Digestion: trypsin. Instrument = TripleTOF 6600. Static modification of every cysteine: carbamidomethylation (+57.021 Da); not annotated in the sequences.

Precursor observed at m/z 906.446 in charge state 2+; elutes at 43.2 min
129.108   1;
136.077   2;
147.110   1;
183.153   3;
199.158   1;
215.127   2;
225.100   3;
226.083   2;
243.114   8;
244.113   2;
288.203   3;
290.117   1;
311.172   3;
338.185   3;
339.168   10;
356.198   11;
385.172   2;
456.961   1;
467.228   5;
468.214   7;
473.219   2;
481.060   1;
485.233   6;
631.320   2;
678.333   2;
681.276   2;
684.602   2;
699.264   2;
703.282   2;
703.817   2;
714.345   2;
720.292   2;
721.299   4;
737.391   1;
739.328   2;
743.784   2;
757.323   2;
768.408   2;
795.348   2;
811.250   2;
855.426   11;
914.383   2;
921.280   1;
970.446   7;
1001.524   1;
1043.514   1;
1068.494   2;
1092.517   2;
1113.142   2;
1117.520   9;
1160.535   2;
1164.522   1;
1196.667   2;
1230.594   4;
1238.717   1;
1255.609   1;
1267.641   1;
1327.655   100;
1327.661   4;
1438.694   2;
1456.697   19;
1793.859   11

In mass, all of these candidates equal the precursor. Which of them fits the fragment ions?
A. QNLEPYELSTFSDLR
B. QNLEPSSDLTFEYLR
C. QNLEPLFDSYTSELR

C (QNLEPLFDSYTSELR). The counts of b and y ions that match are 6 for A, 6 for B and 9 for C.

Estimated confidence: firm, 99%
Explained peaks:
288.203 → y2
855.426 → y7
970.446 → y8
1117.520 → y9
1230.594 → y10
1327.655 → y11
1456.697 → y12
356.198 → b3
485.233 → b4
1438.694 → y12-H2O
225.100 → b2-H2O
226.083 → b2-NH3
338.185 → b3-H2O
339.168 → b3-NH3
467.228 → b4-H2O
468.214 → b4-NH3
136.077 → immonium Y